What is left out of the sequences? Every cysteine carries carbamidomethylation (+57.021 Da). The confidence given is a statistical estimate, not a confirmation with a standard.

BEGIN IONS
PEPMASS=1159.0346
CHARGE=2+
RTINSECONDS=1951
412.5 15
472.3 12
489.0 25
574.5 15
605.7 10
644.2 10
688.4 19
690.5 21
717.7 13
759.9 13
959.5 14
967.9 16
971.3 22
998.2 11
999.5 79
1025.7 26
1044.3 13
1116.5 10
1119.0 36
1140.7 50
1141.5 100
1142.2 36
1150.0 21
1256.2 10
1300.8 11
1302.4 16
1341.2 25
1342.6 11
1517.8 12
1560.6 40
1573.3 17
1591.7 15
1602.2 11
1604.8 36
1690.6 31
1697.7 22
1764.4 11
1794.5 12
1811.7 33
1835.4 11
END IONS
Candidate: QCPLKVSYGIGDEEHDQEGR 0.90
Molecular formula: C96H149N29O36S; Theoretical neutral mass: 2316.0441 Da; Error: +4.6 ppm; Share of listed intensity explained: 27%; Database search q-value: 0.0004; Protein's organism: Homo sapiens; Stretches of unproven order: Q1-K5, S7-Y8, G9-D12, E13-D16, Q17-R20
Ion assignments:
y(4) 489.0
y(8) 999.5
y(12) 1341.2
y(14) 1591.7
y(15) 1690.6
b(8)-NH3 959.5
b(16)-NH3 1811.7
prec-H2O^2 1150.0

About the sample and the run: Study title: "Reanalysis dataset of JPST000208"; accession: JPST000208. Species: Homo sapiens. Proteolytic enzyme: trypsin. MS used: LTQ Orbitrap Velos. Fragment tolerance: 0.5 m/z.